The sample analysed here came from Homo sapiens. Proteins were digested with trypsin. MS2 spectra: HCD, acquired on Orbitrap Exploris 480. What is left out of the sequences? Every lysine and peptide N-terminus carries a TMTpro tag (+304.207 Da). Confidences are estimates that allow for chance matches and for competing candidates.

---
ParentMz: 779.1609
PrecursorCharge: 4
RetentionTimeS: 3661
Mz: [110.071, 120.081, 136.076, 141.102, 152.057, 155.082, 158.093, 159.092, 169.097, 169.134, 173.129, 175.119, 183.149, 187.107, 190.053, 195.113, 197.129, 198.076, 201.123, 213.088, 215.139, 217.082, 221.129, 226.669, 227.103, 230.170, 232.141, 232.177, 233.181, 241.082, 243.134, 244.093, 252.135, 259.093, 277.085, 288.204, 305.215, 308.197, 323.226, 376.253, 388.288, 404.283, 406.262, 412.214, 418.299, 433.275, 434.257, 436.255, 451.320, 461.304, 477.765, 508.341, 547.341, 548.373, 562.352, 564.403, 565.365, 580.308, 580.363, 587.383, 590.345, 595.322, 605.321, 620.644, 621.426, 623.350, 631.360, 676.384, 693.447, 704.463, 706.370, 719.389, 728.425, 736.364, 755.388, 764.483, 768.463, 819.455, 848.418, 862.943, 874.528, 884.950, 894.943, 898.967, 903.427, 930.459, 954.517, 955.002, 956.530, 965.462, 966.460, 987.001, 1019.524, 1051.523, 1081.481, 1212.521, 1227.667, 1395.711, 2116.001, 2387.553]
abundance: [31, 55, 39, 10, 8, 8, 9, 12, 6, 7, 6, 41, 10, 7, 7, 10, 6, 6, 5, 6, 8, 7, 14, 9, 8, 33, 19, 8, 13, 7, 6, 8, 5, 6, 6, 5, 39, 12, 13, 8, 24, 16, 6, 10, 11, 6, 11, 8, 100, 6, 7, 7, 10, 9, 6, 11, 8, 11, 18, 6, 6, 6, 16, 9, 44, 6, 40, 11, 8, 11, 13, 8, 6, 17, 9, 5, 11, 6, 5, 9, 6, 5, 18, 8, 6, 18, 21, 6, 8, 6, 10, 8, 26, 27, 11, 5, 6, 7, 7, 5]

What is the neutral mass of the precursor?
Mass (neutral) 3112.614 Da, computed as (m/z − 1.00728) × 4.

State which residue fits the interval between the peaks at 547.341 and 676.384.
They sit 129.043 apart, and that matches glutamate (E) (residue mass 129.043).

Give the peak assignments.
451.320 [y1+] | 564.403 [y2+] | 621.426 [y3+] | 768.463 [y4+] | 434.257 [b1+] | 547.341 [b2+] | 676.384 [b3+] | 894.943 [b13++] | 930.459 [b14++] | 987.001 [b15++] | 1051.523 [b16++] | 704.463 [y4-CH4SO+] | 406.262 [a1+] | 305.215 [cleaved tag]

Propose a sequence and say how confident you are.
EIEM(+15.99)ASEERPPAQALEIMM(+15.99)GLK, fairly high; EIEM(+15.99)ASEERPPAQALEIM(+15.99)MGLK, very low
The doubt is over which residue is modified.

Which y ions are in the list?
y1, y2, y3 and y4.

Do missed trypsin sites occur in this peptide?
The peptide contains none.

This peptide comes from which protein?
Microtubule-associated protein 4 (MAP4, P27816), residues 225 to 246.

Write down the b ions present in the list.
b1, b2, b3, b13, b14, b15 and b16.